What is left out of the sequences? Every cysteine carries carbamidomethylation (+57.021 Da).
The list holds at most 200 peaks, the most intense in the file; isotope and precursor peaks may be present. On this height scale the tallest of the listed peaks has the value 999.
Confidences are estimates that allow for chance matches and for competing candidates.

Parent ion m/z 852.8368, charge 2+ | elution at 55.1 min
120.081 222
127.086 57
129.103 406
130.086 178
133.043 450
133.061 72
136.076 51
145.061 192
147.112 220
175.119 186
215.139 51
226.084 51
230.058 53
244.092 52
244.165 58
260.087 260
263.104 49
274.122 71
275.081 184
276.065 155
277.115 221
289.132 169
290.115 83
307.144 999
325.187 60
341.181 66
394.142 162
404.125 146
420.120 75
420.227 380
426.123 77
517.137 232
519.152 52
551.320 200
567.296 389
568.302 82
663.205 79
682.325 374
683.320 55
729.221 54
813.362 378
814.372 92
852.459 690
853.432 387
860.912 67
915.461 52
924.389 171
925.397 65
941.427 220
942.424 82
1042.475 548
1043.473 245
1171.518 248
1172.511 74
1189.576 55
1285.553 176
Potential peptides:
- SGDCNETQMDFLCK, very high, 99%
Elemental formula: C67H105N19O27S3
Calculated monoisotopic mass: 1703.6589 Da
Mass error: +0.1 ppm
Backbone bonds with an ion: 12 of 13
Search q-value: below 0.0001
From protein: Eukaryotic translation initiation factor 3 subunit C (DPMN_006469, A0A9D4MRZ6)
Residues: 543-556
Taxon: Dreissena polymorpha
Observed mass: 1703.659 Da
Assignments: 120.081 immonium F; 129.103 y1-H2O; 130.086 y1-NH3; 133.043 immonium C(cam); 145.061 b2; 147.112 y1; 226.084 internal-NE-H2O; 244.092 internal-NE; 260.087 b3; 263.104 internal-DF; 274.122 internal-LC; 275.081 internal-CN; 276.065 internal-DC; 289.132 y2-H2O; 290.115 y2-NH3; 307.144 y2; 394.142 internal-MDF; 404.125 internal-CNE; 420.120 b4; 420.227 y3; 517.137 b5-NH3; 519.152 internal-DCNE; 567.296 y4; 568.302 y4 iso1; 663.205 b6; 682.325 y5; 813.362 y6; 814.372 y6 iso1; 924.389 y7-NH3; 925.397 y7-NH3 iso1; 941.427 y7; 942.424 y7 iso1; 1042.475 y8; 1043.473 y8 iso1; 1171.518 y9; 1285.553 y10

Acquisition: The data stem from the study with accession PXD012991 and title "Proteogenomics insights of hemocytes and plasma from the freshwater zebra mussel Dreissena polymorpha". Taxonomy: Dreissena polymorpha. Proteolysis was carried out with trypsin. Acquisition instrument: Q Exactive.